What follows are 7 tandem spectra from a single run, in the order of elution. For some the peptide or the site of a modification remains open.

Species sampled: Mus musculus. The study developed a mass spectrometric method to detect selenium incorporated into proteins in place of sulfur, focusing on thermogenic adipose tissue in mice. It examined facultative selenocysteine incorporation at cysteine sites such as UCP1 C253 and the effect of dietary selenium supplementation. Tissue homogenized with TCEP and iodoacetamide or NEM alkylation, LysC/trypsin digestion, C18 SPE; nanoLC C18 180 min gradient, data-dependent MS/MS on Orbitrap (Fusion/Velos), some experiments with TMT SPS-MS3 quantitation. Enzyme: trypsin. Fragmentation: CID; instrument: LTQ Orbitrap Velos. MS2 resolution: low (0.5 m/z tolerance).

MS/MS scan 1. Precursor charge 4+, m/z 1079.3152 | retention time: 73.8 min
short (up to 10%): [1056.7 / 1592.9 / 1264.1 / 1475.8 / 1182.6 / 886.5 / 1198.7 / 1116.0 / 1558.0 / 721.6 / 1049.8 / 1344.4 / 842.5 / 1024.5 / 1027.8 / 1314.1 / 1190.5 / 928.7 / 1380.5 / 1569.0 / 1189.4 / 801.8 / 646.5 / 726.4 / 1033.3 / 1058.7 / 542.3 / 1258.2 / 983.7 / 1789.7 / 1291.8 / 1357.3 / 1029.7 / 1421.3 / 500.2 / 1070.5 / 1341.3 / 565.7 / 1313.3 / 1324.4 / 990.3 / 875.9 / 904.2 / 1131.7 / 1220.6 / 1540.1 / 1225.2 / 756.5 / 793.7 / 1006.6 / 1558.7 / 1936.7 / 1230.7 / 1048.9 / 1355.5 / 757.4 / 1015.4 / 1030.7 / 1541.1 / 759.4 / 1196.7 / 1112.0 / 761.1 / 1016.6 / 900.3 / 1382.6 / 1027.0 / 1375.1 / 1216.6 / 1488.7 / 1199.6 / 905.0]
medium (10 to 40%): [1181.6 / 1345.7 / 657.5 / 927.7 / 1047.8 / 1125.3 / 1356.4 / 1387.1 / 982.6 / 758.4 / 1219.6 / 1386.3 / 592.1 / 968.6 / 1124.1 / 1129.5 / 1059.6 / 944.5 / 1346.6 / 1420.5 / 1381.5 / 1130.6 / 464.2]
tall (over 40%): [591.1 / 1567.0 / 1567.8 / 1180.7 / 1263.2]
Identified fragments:
mz,ion
500.2,y_4
591.1,y_8++
657.5,b_4
726.4,y_6
758.4,b_5
759.4,b_5 M+1
842.5,y_17+++
944.5,b_6
968.6,b_15++ or y_12++
1125.3,y_15++
1129.5,b_8
1130.6,b_8 M+1
1180.7,y_8
1181.6,y_8 M+1
1216.6,b_9
1219.6,y_27+++
1345.7,b_10
1346.6,b_10 M+1
1420.5,y_20++
1475.8,y_21-NH3++ or y_21-H2O++
1567.0,b_23++
Top hit: (+229.16)-NVVDTWNASEQESVFQSPEPWK(+229.16)DPK(+229.16)PEPVER with an M+2 precursor [90%]; else (+229.16)-NVVDTWNASEQESVFQ(+0.98)SPEPWK(+229.16)DPK(+229.16)PEPVER with an M+1 precursor [5%]
Mods: a TMT 6/10/11-plex tag on the N-terminus, a TMT 6/10/11-plex tag on K22 and a TMT 6/10/11-plex tag on K25
Calculated monoisotopic mass: 4311.2057 Da
Share of listed intensity explained: 39%
Cleavages seen: 12 of 30
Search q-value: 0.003
Taxon: Mus musculus

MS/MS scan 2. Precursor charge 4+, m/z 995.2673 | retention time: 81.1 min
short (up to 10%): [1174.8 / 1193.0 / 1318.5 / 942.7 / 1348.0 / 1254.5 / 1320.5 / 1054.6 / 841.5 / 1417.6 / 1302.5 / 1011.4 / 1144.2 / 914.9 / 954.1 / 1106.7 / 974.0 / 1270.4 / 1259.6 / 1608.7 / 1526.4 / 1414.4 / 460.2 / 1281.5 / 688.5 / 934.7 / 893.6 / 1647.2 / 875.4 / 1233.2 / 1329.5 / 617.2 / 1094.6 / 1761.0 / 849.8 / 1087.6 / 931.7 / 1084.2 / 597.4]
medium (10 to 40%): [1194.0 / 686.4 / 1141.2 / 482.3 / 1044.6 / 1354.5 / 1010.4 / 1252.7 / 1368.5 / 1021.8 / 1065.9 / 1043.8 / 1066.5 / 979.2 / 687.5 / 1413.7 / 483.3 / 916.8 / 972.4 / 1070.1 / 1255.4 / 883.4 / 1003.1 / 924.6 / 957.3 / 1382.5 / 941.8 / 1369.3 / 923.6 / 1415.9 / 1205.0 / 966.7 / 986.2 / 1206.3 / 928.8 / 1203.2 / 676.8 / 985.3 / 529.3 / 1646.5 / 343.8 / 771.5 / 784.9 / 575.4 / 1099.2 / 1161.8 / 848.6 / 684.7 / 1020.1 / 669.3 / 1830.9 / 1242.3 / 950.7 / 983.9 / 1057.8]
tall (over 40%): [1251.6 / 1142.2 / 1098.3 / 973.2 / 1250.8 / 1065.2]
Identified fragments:
mz,ion
343.8,y_4++
529.3,b_3
686.4,y_4
687.5,y_4 M+1
848.6,y_12++
1043.8,b_14++
1106.7,b_8
1254.5,b_18++
1354.5,b_20++
1368.5,b_10
1646.5,b_24++
Top hit: (+229.16)-DALPEYSTFDVNM(+15.99)K(+229.16)PVPQEAC(+125.05)QEVPVNK(+229.16) with an M+1 precursor [65%]; else (+229.16)-DALPEYSTFDVNMK(+229.16)P(+15.99)VPQEAC(+125.05)QEVPVNK(+229.16) with an M+1 precursor [5%]; else (+229.16)-DALP(+15.99)EYSTFDVNMK(+229.16)PVPQEAC(+125.05)QEVPVNK(+229.16) with an M+1 precursor [5%]; else anything else [25%]

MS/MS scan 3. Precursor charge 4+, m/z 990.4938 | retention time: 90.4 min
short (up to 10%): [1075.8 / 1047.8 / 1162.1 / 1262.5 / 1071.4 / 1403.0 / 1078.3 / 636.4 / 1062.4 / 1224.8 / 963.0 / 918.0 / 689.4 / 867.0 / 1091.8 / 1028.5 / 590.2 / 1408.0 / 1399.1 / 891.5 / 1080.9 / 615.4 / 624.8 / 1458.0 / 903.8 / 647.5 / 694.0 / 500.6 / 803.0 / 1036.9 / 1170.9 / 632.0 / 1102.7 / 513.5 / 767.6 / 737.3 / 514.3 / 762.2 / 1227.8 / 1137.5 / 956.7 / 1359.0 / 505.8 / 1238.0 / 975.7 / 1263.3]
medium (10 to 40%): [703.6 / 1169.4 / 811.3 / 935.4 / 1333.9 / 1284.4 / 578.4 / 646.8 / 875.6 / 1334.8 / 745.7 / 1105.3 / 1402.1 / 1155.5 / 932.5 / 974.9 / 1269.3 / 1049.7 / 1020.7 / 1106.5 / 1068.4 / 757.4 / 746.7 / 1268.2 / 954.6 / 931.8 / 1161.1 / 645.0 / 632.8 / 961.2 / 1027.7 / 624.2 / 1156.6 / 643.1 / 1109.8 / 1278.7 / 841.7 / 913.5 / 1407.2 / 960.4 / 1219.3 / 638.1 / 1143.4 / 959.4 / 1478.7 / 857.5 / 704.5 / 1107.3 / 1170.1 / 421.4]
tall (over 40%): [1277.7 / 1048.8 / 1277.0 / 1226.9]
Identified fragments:
mz,ion
421.4,b_6++
578.4,b_8++
590.2,b_4
646.8,b_9++
703.6,b_10++
737.3,y_16+++
757.4,y_6
811.3,b_12++
875.6,b_13++
935.4,y_21+++
960.4,b_15++
1048.8,y_15++
1105.3,y_16++
1137.5,b_8-H2O
1155.5,b_8
1156.6,b_8 M+1
1169.4,y_17++
1226.9,y_18++
1277.0,y_19++
1284.4,y_9
1333.9,y_20++
1402.1,y_21++
Top hit: (+229.16)-EGSSHNWQHITDQIGMFC(+125.05)FTGLK(+229.16)PEQVER with an M+1 precursor [90%]; else (+229.16)-EGSSHNWQHITDQ(+0.98)IGMFC(+125.05)FTGLK(+229.16)PEQVER [10%]
Mods: a TMT 6/10/11-plex tag on the N-terminus, N-ethylmaleimide on C18 and a TMT 6/10/11-plex tag on K23
Calculated monoisotopic mass: 3956.9344 Da
Share of listed intensity explained: 42%
Cleavages seen: 12 of 28
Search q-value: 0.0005
Taxon: Mus musculus

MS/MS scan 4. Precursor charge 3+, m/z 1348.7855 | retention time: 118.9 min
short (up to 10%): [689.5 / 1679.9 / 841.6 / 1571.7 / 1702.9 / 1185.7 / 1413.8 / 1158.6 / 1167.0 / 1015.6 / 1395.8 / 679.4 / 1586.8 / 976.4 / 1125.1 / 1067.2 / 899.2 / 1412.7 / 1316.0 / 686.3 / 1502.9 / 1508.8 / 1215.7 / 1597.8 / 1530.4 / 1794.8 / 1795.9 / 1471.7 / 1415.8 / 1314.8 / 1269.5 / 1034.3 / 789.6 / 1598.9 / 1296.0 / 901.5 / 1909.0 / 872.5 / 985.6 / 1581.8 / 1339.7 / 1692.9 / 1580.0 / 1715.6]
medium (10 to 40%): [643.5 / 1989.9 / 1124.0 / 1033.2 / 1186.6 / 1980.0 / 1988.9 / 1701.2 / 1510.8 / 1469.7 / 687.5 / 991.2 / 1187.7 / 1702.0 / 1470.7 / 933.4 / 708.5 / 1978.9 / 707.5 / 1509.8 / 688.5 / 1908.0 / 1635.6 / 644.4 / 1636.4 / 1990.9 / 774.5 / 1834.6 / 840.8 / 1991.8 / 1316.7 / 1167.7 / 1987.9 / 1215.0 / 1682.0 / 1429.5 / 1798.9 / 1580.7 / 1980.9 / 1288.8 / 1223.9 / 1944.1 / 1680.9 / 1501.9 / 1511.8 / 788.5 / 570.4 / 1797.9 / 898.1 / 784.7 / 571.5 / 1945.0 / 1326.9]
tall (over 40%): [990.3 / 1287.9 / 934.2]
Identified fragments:
mz,ion
643.5,y_4
644.4,y_4 M+1
686.3,b_6
707.5,y_11++
774.5,y_5
784.7,b_13++
872.5,b_8
898.1,b_16++
985.6,b_9
990.3,b_18++
1015.6,y_7
1033.2,y_18++
1067.2,b_20++
1124.0,b_21++
1186.6,y_33+++
1223.9,b_23++
1287.9,b_24++
1316.7,y_10
1395.8,y_11-H2O
1413.8,y_11
1429.5,b_27++
1530.4,y_27++
1586.8,y_28++
1679.9,y_30++
1680.9,b_14
1682.0,b_14 M+1
1715.6,y_31++
1794.8,b_16
1795.9,b_16 M+1
1798.9,y_15
Top hit: (+229.16)-GSLGAAGELK(+229.16)GPAIGGALPGISIQGPEGN(+0.98)LQMPGIK(+229.16) [55%]; else (+229.16)-GSLGAAGELK(+229.16)GPAIGGALPGISIQGPEGNLQMPGIK(+229.16) with an M+1 precursor [30%]; else anything else [15%]
Taxon: Mus musculus

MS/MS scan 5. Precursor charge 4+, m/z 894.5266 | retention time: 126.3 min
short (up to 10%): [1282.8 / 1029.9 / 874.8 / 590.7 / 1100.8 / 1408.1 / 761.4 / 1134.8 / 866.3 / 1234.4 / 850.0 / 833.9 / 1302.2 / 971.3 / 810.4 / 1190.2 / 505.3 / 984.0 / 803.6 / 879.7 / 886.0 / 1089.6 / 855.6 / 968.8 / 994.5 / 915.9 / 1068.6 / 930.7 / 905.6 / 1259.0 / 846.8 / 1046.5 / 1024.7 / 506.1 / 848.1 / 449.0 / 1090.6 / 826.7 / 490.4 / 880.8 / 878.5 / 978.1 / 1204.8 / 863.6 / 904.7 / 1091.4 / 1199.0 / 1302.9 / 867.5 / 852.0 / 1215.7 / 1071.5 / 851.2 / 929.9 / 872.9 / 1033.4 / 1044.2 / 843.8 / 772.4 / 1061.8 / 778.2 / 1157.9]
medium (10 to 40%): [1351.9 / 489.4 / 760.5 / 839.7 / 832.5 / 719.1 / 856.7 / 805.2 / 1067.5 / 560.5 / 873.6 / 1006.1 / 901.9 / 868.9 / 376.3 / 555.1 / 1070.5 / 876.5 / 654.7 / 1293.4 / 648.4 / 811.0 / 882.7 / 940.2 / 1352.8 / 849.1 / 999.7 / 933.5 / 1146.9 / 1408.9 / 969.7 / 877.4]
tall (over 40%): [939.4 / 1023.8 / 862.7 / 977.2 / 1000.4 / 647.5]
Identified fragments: none
Top hit: no peptide assigned

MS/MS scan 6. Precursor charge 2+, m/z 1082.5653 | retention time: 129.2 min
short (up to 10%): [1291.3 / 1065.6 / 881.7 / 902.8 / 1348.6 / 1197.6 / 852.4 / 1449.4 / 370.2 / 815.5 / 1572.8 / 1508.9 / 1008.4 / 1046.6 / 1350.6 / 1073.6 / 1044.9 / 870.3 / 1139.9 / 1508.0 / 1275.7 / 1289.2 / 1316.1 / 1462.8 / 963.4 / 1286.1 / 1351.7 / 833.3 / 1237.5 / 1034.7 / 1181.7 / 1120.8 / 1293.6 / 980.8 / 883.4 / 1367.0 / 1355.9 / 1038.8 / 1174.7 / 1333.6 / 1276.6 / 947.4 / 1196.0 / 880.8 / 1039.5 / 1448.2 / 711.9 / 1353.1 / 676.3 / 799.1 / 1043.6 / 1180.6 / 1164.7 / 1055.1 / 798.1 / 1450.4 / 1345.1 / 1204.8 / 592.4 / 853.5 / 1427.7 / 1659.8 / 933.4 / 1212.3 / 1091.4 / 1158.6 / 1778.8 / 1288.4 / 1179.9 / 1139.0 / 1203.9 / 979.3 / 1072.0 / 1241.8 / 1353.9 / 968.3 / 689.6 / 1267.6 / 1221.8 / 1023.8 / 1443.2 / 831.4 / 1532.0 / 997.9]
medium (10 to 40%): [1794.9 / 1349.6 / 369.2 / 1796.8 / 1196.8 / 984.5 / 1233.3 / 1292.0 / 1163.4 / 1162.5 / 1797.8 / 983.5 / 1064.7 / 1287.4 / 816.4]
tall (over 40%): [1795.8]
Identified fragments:
mz,ion
369.2,y_3
370.2,y_3 M+1
592.4,b_4
815.5,y_7
1008.4,b_8
1043.6,y_9
1349.6,b_11
1350.6,b_11 M+1
1462.8,b_12
1572.8,y_14
1659.8,y_15
1778.8,b_15-NH3
1795.8,b_15
1796.8,b_15 M+1
Top hit: (+229.16)-GAFSPFGN(+0.98)IIDLSMDPPR [20%]; else (+229.16)-GAFSPFGNIIDLSMDPPR with an M+1 precursor [15%]; else anything else [65%]

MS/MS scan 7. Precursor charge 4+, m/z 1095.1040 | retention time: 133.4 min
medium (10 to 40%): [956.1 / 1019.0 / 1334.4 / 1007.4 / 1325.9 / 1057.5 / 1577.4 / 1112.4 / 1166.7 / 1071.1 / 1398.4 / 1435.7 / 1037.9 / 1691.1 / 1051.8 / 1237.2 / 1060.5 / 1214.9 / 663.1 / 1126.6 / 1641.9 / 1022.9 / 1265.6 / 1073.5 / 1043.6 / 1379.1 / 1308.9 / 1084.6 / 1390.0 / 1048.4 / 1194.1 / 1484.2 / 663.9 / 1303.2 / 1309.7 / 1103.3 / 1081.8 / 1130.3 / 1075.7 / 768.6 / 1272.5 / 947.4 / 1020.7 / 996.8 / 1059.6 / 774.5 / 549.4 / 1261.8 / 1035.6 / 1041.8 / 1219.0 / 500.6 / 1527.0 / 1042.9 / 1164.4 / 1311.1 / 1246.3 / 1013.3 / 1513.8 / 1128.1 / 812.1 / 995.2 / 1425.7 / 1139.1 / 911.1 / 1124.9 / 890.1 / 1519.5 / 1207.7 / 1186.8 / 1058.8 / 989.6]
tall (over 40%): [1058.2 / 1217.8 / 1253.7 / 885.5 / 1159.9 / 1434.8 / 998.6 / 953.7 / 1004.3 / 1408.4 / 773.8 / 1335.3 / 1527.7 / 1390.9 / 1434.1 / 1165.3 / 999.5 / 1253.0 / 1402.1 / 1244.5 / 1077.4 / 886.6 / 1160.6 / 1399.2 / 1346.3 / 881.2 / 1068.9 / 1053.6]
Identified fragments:
mz,ion
812.1,y_16+++
885.5,b_6
886.6,b_6 M+1
890.1,y_18+++
989.6,y_21+++
998.6,b_7
999.5,b_7 M+1
1059.6,y_13++
1130.3,b_19++
1207.7,b_9-H2O or y_8-NH3
1253.0,y_17++
1308.9,b_20++
1334.4,y_18++
1398.4,y_19++
1434.1,y_20++
1527.0,y_22++
Top hit: (+229.16)-LEIGQDLVQVSVAQYADTVK(+229.16)PEFYLNSYTNK(+229.16)R with an M+1 precursor [60%]; else (+229.16)-LEIGQDLVQVSVAQYADTVK(+229.16)PEFYLN(+0.98)SYTNK(+229.16)R [10%]; else (+229.16)-LEIGQDLVQ(+0.98)VSVAQYADTVK(+229.16)PEFYLNSYTNK(+229.16)R [5%]; else anything else [25%]